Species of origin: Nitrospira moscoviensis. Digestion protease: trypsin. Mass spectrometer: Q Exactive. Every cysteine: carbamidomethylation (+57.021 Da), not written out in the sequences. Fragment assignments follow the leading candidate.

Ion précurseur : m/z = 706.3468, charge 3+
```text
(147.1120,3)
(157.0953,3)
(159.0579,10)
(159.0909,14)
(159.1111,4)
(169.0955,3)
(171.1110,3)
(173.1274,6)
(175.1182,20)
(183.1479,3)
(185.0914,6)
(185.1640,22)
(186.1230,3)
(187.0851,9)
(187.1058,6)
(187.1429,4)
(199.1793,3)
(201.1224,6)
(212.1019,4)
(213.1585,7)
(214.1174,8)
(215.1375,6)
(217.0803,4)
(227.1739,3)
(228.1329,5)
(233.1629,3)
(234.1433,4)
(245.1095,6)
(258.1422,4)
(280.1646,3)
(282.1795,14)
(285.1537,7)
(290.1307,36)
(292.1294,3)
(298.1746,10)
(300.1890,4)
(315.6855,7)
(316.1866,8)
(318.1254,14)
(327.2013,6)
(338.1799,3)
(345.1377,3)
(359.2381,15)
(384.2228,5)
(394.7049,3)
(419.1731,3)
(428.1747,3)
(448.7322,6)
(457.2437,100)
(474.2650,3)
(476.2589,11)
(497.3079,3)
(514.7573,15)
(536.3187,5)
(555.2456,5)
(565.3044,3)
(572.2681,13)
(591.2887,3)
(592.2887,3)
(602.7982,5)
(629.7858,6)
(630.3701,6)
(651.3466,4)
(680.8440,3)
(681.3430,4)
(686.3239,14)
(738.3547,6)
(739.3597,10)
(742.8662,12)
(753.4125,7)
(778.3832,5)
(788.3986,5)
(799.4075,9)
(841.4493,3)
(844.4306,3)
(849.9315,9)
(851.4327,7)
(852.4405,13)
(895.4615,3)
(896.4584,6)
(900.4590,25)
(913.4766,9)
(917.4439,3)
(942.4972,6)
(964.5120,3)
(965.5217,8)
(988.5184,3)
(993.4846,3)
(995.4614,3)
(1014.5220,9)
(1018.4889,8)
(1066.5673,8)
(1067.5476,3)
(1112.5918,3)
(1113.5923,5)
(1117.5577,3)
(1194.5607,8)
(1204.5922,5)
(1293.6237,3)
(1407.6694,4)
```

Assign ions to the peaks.
175.1182 (y1+ +R) | 359.2381 (y3+ +AI) | 474.2650 (y4+ +D) | 630.3701 (y5+ +R) | 315.6855 (y5++) | 913.4766 (y8+ +PAD) | 457.2437 (y8++) | 514.7573 (y9++ +D) | 572.2681 (y10++ +D) | 629.7858 (y11++ +D) | 686.3239 (y12++ +L) | 742.8662 (y13++ +L) | 799.4075 (y14++ +L) | 849.9315 (y15++ +T) | 900.4590 (y16++ +T) | 318.1254 (b2+ +MW) | 419.1731 (b3+ +T) | 895.4615 (y8-H2O+) | 896.4584 (y8-NH3+) | 448.7322 (y8-NH3++) | 290.1307 (a2+) | 169.0955 (internal PA) | 187.1429 (internal TL-CO) | 199.1793 (internal LL-CO) | 215.1375 (internal TL) | 227.1739 (internal LL) | 298.1746 (internal TTL-H2O) | 316.1866 (internal TTL) | 555.2456 (internal PADRD) | 159.0909 (imm. W)

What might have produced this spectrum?
1. MWTTLLLDDDPADRDAIR (0.99)

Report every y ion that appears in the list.
y1, y3, y4, y5, y8, y9, y10, y11, y12, y13, y14, y15 and y16.

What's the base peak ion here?
That's y8++ at m/z 457.2437, in other words the last 8 residues (PADRDAIR), charge 2+.